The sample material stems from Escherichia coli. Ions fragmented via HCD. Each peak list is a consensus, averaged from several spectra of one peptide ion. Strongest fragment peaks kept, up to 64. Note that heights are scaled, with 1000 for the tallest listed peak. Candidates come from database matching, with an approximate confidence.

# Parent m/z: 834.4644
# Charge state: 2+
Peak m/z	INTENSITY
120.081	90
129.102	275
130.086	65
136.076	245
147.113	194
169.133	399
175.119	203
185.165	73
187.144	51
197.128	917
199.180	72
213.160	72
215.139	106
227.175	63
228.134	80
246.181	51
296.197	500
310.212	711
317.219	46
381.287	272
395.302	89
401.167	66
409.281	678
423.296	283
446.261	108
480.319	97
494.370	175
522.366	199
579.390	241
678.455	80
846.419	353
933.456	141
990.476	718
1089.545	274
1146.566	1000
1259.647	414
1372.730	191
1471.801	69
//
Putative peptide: VPVLIGVGSPSTDEAVK [99%]
PTMs: none | Chemical formula: C74H126N18O25 | Calculated monoisotopic mass: 1666.9142 Da | Protein: Probable 2-dehydro-3-deoxy-D-pentonate aldolase YjhH (yjhH, P39359) | Protein's organism: Escherichia coli | Residues the ladder does not order: V1-P2, P10-D13
What each peak is: 147.113 = y1+, 246.181 = y2+, 317.219 = y3+, 446.261 = y4+, 846.419 = y8+, 933.456 = y9+, 990.476 = y10+, 1089.545 = y11+, 1146.566 = y12+, 1259.647 = y13+, 1372.730 = y14+, 1471.801 = y15+, 197.128 = b2+, 296.197 = b3+, 409.281 = b4+, 522.366 = b5+, 579.390 = b6+, 678.455 = b7+, 129.102 = y1-H2O+, 130.086 = y1-NH3+, 169.133 = a2+, 381.287 = a4+, 494.370 = a5+, 185.165 = internal-VL-CO, 199.180 = internal-LI-CO, 213.160 = internal-VL, 227.175 = internal-LI, 310.212 = internal-PVL, 401.167 = internal-PSTD, 423.296 = internal-PVLI, 480.319 = internal-PVLIG